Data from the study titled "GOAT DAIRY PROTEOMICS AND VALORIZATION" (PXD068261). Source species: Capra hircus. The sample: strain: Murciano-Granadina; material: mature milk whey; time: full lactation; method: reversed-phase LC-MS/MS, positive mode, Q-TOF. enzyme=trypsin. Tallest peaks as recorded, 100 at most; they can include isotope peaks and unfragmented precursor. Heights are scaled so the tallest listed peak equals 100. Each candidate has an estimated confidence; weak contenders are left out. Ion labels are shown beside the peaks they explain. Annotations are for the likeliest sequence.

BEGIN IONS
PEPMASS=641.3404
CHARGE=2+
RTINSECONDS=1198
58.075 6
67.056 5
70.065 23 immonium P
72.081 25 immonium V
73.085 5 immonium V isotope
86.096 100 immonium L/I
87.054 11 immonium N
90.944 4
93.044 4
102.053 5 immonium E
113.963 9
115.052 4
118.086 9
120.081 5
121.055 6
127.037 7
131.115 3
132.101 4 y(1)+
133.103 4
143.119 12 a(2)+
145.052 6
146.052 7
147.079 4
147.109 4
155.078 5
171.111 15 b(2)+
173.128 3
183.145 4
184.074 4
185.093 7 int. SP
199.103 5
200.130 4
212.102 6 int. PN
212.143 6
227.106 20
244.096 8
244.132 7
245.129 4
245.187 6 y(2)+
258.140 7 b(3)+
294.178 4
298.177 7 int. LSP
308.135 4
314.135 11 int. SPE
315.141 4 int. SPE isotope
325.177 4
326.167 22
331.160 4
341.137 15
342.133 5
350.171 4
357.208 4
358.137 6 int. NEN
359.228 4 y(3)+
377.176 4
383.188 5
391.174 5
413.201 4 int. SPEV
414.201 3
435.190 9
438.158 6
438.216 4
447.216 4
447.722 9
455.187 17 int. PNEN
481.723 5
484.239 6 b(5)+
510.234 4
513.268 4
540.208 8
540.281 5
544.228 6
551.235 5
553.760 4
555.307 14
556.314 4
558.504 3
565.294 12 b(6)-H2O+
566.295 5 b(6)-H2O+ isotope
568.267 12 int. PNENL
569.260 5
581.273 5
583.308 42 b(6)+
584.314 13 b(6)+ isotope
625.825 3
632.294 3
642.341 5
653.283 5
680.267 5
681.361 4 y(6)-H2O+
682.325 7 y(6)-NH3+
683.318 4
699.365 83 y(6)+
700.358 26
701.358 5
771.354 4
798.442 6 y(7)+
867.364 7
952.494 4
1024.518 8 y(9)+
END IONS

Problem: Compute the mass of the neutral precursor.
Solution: 1280.666 Da, from (m/z − 1.00728) × 2.

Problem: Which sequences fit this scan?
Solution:
* GLSPEVPNENLL - 99%

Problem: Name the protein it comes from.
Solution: Alpha-S1-casein (CSN1S1, P18626), residues 25 to 36; the same sequence is also encoded elsewhere (other genes: 6).

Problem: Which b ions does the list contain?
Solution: b2, b3, b5 and b6.

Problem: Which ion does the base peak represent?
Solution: It is immonium L/I at m/z 86.096: the immonium ion of leucine or isoleucine.